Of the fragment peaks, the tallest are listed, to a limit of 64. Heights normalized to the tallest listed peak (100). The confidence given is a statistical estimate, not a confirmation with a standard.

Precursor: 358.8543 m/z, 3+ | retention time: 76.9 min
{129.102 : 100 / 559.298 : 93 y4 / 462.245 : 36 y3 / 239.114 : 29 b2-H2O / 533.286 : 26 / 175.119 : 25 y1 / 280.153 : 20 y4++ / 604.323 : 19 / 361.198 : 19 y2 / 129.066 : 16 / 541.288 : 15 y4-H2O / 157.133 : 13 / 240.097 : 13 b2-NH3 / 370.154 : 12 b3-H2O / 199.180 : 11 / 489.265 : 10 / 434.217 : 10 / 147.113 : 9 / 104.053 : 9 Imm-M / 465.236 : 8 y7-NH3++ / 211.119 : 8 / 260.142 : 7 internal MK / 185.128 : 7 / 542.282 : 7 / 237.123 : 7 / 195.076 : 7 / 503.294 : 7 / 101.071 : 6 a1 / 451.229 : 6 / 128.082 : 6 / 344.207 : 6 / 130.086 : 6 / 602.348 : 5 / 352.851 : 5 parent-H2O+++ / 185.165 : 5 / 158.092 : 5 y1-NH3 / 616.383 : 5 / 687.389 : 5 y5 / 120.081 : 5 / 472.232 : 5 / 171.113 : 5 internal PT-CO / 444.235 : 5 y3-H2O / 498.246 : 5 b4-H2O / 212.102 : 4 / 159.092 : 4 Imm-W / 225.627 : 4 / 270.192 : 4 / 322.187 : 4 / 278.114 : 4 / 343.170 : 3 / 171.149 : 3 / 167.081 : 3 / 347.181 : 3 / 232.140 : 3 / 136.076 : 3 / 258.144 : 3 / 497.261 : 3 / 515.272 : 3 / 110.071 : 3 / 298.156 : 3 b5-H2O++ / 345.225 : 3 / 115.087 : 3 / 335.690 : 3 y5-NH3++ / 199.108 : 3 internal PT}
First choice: QQMKPTWR
Assignment confidence: 99%
Monoisotopic mass: 1073.5440 Da
Source protein: Xaa-Arg dipeptidase (PM20D2, Q8IYS1)
Residues: 243-250
Measured neutral mass: 1073.541 Da

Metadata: Taxon: Homo sapiens. Sample conditions: material: cell line; strain: PEO1. The protease here was trypsin. The data were collected using HCD fragmentation.